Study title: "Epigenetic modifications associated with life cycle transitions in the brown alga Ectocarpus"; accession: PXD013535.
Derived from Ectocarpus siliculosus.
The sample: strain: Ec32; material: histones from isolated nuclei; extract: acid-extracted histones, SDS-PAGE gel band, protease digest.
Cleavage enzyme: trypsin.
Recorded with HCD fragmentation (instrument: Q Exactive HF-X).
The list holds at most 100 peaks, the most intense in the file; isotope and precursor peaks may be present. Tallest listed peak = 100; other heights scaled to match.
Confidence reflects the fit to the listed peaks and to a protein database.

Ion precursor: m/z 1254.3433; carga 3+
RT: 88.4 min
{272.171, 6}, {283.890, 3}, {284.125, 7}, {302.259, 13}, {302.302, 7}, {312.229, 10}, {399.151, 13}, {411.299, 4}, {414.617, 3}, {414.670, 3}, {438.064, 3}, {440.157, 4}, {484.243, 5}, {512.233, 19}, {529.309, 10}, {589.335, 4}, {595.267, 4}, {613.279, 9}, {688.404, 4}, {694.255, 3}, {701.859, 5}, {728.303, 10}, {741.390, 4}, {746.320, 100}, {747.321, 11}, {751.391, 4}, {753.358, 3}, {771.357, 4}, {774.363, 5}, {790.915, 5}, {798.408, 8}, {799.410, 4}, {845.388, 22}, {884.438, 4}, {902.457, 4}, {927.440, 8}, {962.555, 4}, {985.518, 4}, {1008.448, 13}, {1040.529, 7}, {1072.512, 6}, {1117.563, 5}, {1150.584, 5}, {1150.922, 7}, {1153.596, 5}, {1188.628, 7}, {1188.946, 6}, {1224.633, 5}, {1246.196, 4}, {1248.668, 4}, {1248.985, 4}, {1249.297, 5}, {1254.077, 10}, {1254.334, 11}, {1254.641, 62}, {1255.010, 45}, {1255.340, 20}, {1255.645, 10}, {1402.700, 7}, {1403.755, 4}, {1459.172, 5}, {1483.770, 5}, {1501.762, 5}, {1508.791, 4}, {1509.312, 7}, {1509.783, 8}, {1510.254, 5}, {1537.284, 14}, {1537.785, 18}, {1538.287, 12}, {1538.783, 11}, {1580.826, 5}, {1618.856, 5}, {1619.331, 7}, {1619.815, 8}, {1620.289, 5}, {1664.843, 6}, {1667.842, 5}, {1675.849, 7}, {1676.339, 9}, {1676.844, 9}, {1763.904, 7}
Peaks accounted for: y2 = 272.171, y5 = 529.309, y7 = 741.390, y8 = 798.408, y9 = 927.440, y10 = 1040.529, y11 = 1153.596, y12 = 1224.633, y15 = 1580.826, y15^2 = 790.915, y29^2 = 1508.791, y30^2 = 1537.284, y31^2 = 1618.856, y32^2 = 1675.849, b3 = 312.229, b4 = 411.299, b6 = 688.404, prec-NH3^3 = 1248.668, prec^3 = 1254.334, int EGP = 284.125, int GPDE = 399.151, y8 isotope = 799.410, y30^2 isotope = 1537.785, y30^2 2nd isotope = 1538.287, y30^2 3rd isotope = 1538.783, y32^2 isotope = 1676.339, y32^2 2nd isotope = 1676.844
Proposed peptide: VVLVNYGPDEGKLAVILDVADNNKALIEGPDTGVPR [90%]
Precursor error: +0.9 ppm; Backbone bonds with an ion: 14 of 35; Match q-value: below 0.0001; From protein: Large ribosomal subunit protein eL14 domain-containing protein (Esi_0118_0023, D7FI71); Species: Ectocarpus siliculosus